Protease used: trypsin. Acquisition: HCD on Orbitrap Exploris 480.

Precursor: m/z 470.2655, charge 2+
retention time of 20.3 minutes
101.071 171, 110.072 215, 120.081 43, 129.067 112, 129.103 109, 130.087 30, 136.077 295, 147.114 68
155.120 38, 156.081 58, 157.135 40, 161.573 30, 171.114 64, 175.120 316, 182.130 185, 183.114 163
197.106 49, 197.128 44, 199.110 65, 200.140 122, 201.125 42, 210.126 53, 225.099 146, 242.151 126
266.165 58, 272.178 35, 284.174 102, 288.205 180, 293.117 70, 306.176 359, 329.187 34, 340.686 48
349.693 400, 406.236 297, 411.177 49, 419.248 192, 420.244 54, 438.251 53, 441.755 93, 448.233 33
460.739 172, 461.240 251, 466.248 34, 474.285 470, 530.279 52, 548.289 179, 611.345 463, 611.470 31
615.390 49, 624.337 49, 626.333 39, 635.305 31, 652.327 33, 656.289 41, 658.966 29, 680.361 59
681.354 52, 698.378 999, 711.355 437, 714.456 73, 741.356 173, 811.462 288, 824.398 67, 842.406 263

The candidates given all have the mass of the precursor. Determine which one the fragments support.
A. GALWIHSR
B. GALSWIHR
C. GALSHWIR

Candidate C: GALSHWIR.

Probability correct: 99%
Peak identities: 101.071 (a2), 110.072 (immonium H), 129.067 (b2), 175.120 (y1), 183.114 (int LS-H2O), 197.106 (int SH-CO), 201.125 (int LS), 225.099 (int SH), 242.151 (b3), 288.205 (y2), 306.176 (y4++), 329.187 (b4), 340.686 (y5-H2O++), 349.693 (y5++), 406.236 (y6++), 411.177 (int SHW), 438.251 (a5), 441.755 (y7++), 448.233 (b5-H2O), 466.248 (b5), 474.285 (y3), 611.345 (y4), 652.327 (b6), 680.361 (y5-H2O), 681.354 (y5-NH3), 698.378 (y5), 811.462 (y6)